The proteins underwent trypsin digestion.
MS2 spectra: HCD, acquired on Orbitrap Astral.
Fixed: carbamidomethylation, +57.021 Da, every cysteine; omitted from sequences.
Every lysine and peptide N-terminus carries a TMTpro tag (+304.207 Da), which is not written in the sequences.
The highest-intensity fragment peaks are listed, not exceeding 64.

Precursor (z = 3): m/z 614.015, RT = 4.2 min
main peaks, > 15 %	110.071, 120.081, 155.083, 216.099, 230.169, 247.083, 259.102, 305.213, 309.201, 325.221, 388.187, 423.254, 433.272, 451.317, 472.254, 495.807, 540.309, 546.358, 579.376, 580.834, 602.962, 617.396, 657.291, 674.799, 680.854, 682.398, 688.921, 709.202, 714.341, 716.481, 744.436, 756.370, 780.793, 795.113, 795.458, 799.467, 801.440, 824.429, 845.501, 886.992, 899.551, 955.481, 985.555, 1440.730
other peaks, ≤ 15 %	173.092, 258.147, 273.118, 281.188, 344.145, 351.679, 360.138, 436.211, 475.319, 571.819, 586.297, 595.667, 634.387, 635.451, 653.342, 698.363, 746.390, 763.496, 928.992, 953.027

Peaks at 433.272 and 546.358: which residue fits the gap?
The gap is 113.086, which matches leucine or isoleucine (L/I), residue mass 113.084.

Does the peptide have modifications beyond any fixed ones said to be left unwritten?
No modification to report.

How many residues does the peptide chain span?
It contains 11 residues.

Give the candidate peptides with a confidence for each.
1. QLAVEAESEQK 99%

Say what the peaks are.
  305.213 cleaved tag
  433.272 b1
  451.317 y1
  546.358 b2
  579.376 y2
  617.396 b3
  795.458 y4
  845.501 b5

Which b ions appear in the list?
b1, b2, b3 and b5.

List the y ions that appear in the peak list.
y1, y2 and y4.